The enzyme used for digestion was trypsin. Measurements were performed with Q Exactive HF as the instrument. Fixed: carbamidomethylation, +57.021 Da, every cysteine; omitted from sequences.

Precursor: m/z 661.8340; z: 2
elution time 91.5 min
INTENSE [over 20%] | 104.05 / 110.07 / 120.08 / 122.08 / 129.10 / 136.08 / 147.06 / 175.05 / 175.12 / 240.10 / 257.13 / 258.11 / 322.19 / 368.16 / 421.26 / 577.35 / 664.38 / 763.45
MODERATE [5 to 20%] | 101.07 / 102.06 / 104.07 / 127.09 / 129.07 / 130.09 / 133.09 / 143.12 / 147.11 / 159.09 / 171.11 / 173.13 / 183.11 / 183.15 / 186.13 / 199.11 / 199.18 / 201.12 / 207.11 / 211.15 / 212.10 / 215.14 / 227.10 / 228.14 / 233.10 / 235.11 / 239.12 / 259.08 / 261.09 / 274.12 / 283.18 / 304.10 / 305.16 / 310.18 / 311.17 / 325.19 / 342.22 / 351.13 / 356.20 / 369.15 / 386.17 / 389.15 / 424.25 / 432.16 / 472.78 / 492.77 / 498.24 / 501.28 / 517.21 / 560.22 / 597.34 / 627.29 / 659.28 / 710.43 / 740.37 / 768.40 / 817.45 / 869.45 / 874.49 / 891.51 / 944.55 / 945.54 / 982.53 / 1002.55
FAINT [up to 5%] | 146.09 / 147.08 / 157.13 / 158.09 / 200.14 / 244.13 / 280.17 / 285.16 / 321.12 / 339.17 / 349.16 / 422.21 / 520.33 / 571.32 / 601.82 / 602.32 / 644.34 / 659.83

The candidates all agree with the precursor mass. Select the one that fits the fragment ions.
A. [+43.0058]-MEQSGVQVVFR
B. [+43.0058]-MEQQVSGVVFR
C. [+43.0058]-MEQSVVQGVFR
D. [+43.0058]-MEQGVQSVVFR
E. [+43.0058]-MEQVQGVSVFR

B

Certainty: 90%
Annotated peaks: 664.38 y6; 240.10 int(EQ-H2O); 120.08 F immonium; 763.45 y7; 421.26 y3; 577.35 y5; 322.19 y2; 175.12 y1; 175.05 b1; 104.05 M immonium; 368.16 int(EQQ-H2O); 147.06 a1; 257.13 int(QQ); 258.11 int(EQ); 891.51 y8; 501.28 y9-H2O^2; 101.07 Q immonium; 304.10 b2; 560.22 b4; 102.06 E immonium; 386.17 int(EQQ); 874.49 y8-NH3; 659.28 b5; 356.20 int(QQV); 228.14 int(QV); 305.16 y2-NH3; 432.16 b3; 1002.55 y9-NH3; 200.14 int(QV-CO); 158.09 y1-NH3; 244.13 int(VSG); 520.33 y4